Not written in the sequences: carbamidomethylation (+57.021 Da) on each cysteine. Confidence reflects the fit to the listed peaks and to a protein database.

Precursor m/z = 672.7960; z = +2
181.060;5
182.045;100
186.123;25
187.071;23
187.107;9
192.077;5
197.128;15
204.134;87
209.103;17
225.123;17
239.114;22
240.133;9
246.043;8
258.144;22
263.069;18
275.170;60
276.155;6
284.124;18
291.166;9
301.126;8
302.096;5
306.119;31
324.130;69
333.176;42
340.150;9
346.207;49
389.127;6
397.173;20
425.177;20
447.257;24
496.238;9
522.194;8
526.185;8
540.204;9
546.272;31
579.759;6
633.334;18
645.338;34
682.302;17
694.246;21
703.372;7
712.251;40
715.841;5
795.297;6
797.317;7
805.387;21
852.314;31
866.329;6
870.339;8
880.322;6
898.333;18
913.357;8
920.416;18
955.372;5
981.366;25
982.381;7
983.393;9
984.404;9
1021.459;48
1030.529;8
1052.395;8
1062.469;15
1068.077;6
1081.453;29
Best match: DAHTDGDWTAAGK, high
Molecular formula: C56H81N17O22
Precursor mass error: +2.4 ppm
Intensity explained: 57%
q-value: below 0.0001
Protein match: MIF4G domain-containing protein (LMXM_36_6060, E9AU41)
Location: 541-553
Organism: Leishmania mexicana
Peak identities:
181.060;5 <n/a>
182.045;100 <n/a>
186.123;25 <y2-H2O>
187.071;23 <b2>
187.107;9 <y2-NH3>
192.077;5 <n/a>
197.128;15 <n/a>
204.134;87 <y2>
209.103;17 <int AH>
225.123;17 <n/a>
239.114;22 <int HT>
240.133;9 <n/a>
246.043;8 <n/a>
258.144;22 <y3-NH3>
263.069;18 <n/a>
275.170;60 <y3>
276.155;6 <n/a>
284.124;18 <n/a>
291.166;9 <n/a>
301.126;8 <n/a>
302.096;5 <n/a>
306.119;31 <b3-H2O>
324.130;69 <b3>
333.176;42 <n/a>
340.150;9 <n/a>
346.207;49 <y4>
389.127;6 <int TDGD>
397.173;20 <n/a>
425.177;20 <b4>
447.257;24 <y5>
496.238;9 <n/a>
522.194;8 <b5-H2O>
526.185;8 <n/a>
540.204;9 <b5>
546.272;31 <n/a>
579.759;6 <y11++>
633.334;18 <y6>
645.338;34 <n/a>
682.302;17 <n/a>
694.246;21 <b7-H2O>
703.372;7 <n/a>
712.251;40 <b7>
715.841;5 <n/a>
795.297;6 <n/a>
797.317;7 <n/a>
805.387;21 <y8>
852.314;31 <n/a>
866.329;6 <n/a>
870.339;8 <a8>
880.322;6 <b8-H2O>
898.333;18 <b8>
913.357;8 <n/a>
920.416;18 <y9>
955.372;5 <n/a>
981.366;25 <b9-H2O>
982.381;7 <n/a>
983.393;9 <n/a>
984.404;9 <n/a>
1021.459;48 <y10>
1030.529;8 <n/a>
1052.395;8 <b10-H2O>
1062.469;15 <n/a>
1068.077;6 <n/a>
1081.453;29 <n/a>

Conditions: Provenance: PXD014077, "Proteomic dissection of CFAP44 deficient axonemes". Sample source (organism): Leishmania mexicana MHOM/GT/2001/U1103. Conditions of this sample: strain: MHOM/GT/2001/U1103 Cas9 T7; material: flagellar skeletons (axonemes) of promastigotes; genotype: parental (Cas9 T7); extract: detergent- and salt-insoluble flagellar skeleton fraction. Digestion: trypsin. The spectra come from Q Exactive, and fragmentation was by HCD.